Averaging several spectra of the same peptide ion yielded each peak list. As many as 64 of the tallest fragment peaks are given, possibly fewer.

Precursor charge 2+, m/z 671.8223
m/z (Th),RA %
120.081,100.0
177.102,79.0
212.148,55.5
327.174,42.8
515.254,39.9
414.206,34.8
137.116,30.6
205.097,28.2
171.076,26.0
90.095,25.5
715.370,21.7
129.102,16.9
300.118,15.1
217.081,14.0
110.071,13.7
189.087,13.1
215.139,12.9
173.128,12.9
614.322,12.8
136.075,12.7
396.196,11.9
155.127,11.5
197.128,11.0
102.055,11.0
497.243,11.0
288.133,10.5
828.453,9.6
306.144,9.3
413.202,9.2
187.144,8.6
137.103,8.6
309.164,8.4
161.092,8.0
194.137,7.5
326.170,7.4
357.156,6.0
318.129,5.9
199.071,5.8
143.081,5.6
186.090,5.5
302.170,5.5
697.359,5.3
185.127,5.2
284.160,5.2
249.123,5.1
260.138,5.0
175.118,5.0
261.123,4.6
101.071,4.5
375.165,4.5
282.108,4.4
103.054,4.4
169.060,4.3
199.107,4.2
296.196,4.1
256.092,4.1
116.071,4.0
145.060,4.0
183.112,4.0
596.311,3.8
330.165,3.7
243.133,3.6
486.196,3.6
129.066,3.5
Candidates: {"GFTSEITVTSN[+0.9840]GK[+0.9840]": "uncertain, 60%", "something else": "uncertain, 40%"}
Peak identities: 205.097 -> b2+, 306.144 -> b3+, 288.133 -> b3-H2O+, 375.165 -> b4-H2O+, 177.102 -> a2+, 284.160 -> int TVT-H2O, 300.118 -> int TSE-H2O, 302.170 -> int TVT, 318.129 -> int TSE, 330.165 -> int SEI, 102.055 -> imm. E, 120.081 -> imm. F

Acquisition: Sample from Escherichia coli. Peptide fragmentation: HCD.